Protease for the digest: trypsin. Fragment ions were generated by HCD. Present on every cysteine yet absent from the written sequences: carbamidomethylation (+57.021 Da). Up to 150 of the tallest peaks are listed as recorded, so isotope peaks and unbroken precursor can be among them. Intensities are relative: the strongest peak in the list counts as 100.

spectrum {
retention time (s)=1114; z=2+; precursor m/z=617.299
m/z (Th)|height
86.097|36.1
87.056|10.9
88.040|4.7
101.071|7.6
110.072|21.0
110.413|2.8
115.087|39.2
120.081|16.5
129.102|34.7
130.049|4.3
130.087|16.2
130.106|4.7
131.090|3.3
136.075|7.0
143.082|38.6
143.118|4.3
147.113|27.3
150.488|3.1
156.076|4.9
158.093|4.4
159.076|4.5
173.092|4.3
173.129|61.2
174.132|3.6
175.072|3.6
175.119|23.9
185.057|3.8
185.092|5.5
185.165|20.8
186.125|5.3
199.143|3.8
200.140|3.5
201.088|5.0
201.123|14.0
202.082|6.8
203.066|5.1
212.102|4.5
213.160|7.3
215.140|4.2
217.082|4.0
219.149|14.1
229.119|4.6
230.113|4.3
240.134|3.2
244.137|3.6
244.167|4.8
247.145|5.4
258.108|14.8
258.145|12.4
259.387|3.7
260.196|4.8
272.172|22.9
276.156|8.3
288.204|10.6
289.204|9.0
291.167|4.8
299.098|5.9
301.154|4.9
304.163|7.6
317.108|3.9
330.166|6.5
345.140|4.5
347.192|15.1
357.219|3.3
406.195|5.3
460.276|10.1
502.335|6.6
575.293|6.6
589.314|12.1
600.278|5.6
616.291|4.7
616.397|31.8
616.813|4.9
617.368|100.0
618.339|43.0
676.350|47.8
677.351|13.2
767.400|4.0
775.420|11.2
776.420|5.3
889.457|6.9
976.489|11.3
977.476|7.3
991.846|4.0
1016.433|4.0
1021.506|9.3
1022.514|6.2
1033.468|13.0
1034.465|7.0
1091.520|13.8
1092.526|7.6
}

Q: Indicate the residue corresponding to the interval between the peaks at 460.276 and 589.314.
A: A residue mass of 129.043, that of glutamate (E), matches the observed gap of 129.038.

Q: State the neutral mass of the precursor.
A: 1232.583 Da = 2 × (m/z − 1.00728).

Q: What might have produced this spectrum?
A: AADSNVSEIAEK (probable)

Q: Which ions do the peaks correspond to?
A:
676.350 → y6
115.087 → a2
143.082 → b2
86.097 → immonium L/I
129.102 → y1-H2O
147.113 → y1
130.087 → y1-NH3
347.192 → y3
258.108 → b3
1091.520 → y10
677.351 → y6+i
258.145 → y2-H2O
589.314 → y5
976.489 → y9
775.420 → y7
87.056 → immonium N
460.276 → y4
276.156 → y2
1092.526 → y10+i
889.457 → y8
202.082 → int(SN)
330.166 → y3-NH3
299.098 → int(DSN-H2O)
776.420 → y7+i
203.066 → int(DS)
201.088 → int(AE)
88.040 → immonium D
130.106 → y1-H2O+i
345.140 → b4
173.092 → int(AE-CO)
230.113 → a3
217.082 → int(SE)
317.108 → int(DSN)
185.057 → int(DS-H2O)
175.072 → int(DS-CO)
131.090 → y1-NH3+i

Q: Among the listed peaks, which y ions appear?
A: y1, y2, y3, y4, y5, y6, y7, y8, y9 and y10.

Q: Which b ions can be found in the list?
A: b2, b3 and b4.